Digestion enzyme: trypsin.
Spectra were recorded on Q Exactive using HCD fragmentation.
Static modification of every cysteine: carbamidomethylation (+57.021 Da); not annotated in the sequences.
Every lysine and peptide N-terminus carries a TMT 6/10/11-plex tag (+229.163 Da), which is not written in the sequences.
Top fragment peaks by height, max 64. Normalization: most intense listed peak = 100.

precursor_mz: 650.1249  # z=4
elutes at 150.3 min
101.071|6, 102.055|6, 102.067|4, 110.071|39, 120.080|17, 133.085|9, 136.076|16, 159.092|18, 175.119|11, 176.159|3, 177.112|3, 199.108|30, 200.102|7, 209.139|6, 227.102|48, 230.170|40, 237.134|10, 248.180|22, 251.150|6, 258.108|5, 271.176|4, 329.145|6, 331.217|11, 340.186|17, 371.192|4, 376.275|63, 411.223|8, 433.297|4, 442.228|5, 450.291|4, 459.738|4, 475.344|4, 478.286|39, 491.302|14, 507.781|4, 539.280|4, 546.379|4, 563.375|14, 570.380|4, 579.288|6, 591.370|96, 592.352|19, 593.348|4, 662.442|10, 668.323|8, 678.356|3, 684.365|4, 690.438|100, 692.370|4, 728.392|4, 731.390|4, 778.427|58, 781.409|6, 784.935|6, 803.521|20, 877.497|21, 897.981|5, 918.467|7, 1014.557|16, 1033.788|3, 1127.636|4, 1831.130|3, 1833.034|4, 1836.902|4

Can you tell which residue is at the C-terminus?
Lysine [K].

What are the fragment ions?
[(101.071, "immonium Q"), (102.055, "immonium E"), (110.071, "immonium H"), (120.080, "immonium F"), (159.092, "immonium W"), (199.108, "int. PE-28"), (200.102, "int. AQ"), (209.139, "int. HV-28"), (227.102, "int. PE"), (230.170, "whole tag"), (237.134, "int. HV"), (251.150, "int. LH"), (258.108, "int. QE"), (329.145, "int. AQE"), (331.217, "b1"), (340.186, "int. IPE"), (371.192, "int. QEL"), (376.275, "y1"), (411.223, "int. PELA"), (442.228, "int. ELAQ"), (450.291, "a2"), (478.286, "b2"), (491.302, "y2"), (507.781, "y6(2+)"), (539.280, "int. PELAQ"), (563.375, "a3"), (591.370, "b3"), (592.352, "y3"), (662.442, "a4"), (668.323, "int. PELAQE"), (684.365, "y9-17(2+)"), (690.438, "b4"), (728.392, "y10(2+)"), (778.427, "y4"), (784.935, "y11(2+)"), (803.521, "b5"), (877.497, "y5"), (897.981, "y13(2+)"), (1014.557, "y6"), (1127.636, "y7")]

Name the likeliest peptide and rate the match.
TFLVIPELAQELHVWTDK (99%)

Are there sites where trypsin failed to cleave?
None were missed.

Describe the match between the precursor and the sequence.
The error is +1.3 ppm, given a calculated m/z of 650.1240.